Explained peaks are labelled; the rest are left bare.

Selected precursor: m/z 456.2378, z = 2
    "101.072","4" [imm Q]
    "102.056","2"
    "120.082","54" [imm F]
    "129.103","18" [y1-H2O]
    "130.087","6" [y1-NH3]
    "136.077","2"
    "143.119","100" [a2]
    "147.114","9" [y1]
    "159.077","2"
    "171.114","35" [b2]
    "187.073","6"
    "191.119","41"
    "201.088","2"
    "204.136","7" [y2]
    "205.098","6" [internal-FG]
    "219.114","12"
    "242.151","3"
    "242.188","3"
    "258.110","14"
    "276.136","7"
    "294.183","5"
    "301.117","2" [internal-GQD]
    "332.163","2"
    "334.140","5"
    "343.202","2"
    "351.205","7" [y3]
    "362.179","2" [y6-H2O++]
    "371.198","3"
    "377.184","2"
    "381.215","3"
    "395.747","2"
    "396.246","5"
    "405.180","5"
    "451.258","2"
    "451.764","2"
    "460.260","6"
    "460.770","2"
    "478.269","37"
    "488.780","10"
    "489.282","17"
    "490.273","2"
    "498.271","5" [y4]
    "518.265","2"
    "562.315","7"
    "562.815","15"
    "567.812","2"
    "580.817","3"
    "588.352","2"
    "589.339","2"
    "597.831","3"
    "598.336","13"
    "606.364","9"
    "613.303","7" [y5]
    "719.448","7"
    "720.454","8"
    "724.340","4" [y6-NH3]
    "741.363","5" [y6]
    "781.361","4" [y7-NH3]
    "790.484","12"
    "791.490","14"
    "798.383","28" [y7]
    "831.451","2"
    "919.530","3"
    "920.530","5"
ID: LGQDFFGK (99%)
Calculated mass: 910.4549 Da | Error: +6.8 ppm | Intensity explained: 49% | Backbone bonds with an ion: 7 of 7 | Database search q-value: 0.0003 | Observed mass: 910.461 Da
Probable second peptide in the scan: AVAFGEALKPSFK/3 at m/z 455.59, with b3 242.15 | y2 294.18 | y3 381.22 | y4 478.27 | y5 606.36 | y6 719.45 | y7 790.48 | y8 919.53

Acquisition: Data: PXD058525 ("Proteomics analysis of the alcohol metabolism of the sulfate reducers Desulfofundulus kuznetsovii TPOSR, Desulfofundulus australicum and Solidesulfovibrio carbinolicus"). Recorded for this sample: material: cells; genotype: wild type; treatment: electron donor: ethanol; dose: 20 mM; medium: sulfate basal medium with cobalt and vitamin B12; time: mid-exponential phase. Proteolysis was carried out with trypsin. Precursors were fragmented using HCD; instrument: Orbitrap Exploris 480.